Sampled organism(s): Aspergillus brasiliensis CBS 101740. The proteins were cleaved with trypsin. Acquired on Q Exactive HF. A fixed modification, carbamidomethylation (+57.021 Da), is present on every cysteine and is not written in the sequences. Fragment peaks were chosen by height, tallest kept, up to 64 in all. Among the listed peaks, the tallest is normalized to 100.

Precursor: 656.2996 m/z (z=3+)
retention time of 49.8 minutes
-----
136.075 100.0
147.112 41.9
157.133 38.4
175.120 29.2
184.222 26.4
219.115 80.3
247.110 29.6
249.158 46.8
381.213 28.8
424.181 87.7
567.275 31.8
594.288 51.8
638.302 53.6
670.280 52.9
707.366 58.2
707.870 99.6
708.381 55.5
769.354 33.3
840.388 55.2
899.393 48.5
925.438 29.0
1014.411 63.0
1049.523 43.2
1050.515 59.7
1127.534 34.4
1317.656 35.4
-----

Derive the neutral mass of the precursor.
1965.877 Da, where the mass equals 3 times (m/z − 1.00728).

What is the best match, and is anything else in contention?
M[Oxidation]VPGGPDVALDCTAGEYAK
Match probability: 99%
Lower-ranked matches: none found

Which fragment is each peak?
- 136.075: imm. Y
- 147.112: y1
- 219.115: a2
- 247.110: b2
- 381.213: y3
- 424.181: internal PGGPD
- 567.275: y5
- 638.302: y6
- 670.280: b7
- 769.354: b8
- 840.388: b9
- 899.393: y8
- 1014.411: y9

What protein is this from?
Alcohol dehydrogenase-like N-terminal domain-containing protein (ASPBRDRAFT_45633, A0A1L9UCB3), residues 295 to 313.

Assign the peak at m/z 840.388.
The ion b9 accounts for m/z 840.388: the first 9 residues (MVPGGPDVA), charge 1+.

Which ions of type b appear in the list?
b2, b7, b8 and b9.